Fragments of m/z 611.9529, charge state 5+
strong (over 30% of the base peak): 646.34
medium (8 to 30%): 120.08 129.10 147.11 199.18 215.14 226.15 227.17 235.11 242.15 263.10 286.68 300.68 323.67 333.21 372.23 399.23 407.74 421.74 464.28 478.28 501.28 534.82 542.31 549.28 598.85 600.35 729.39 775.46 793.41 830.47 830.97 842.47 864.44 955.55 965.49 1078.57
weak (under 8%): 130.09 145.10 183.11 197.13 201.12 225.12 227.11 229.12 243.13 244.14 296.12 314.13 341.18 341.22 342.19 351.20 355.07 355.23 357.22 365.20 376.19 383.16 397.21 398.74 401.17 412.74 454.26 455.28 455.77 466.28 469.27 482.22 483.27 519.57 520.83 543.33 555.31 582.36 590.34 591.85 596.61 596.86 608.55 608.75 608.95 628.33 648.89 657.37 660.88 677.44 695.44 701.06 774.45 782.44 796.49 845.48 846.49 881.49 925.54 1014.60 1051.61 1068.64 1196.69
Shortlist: {"SRKEVELIIQVTPKDIKLTAFPSESVK": 0.99}
Modified residues: none
Molecular formula: C138H235N35O42
Precursor mass error: -1.6 ppm
Matched intensity: 73%
Bond coverage: 19 of 26
Protein match: Vascular cell adhesion protein 1 (VCAM1, P19320)
Neutral mass: 3054.728 Da
Fragment matches:
120.08,immonium F
129.10,y1-18
130.09,y1-17
147.11,y1
183.11,internal VT-18
197.13,internal LT-18
199.18,internal LI-28
201.12,internal VT
215.14,internal LT
225.12,internal EL-18
226.15,internal PK
227.11,b2-17
227.17,internal LI
229.12,internal EV
242.15,internal IQ
243.13,internal EL
244.14,b2
296.12,internal PSE-18
300.68,b5^2
314.13,internal PSE
323.67,y6^2
333.21,y3
341.18,internal PKD
341.22,internal IQV
355.23,internal IIQ
365.20,b6^2
372.23,b3
397.21,y7^2
401.17,internal PSES
412.74,b7-18^2
421.74,b7^2
454.26,internal PKDI
466.28,b12^3
469.27,b8-18^2
478.28,b8^2
483.27,b4-18
501.28,b4
534.82,b9^2
549.28,y5
582.36,internal PKDIK
590.34,b10-17^2
598.85,b10^2
600.35,b5
608.55,prec-17^5
608.75,prec-17^5 13C
608.95,prec-17^5 13C2
628.33,y6-18
646.34,y6
695.44,internal PKDIKL
701.06,y19^3
729.39,b6
793.41,y7
830.47,y15^2
830.97,y15^2 13C
842.47,b7
864.44,y8
925.54,b16^2
955.55,b8
965.49,y9
1051.61,b9-17
1068.64,b9
1078.57,y10
1196.69,b10

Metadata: Organism of origin: Homo sapiens. The proteins underwent trypsin digestion. MS2 fragmentation method: HCD.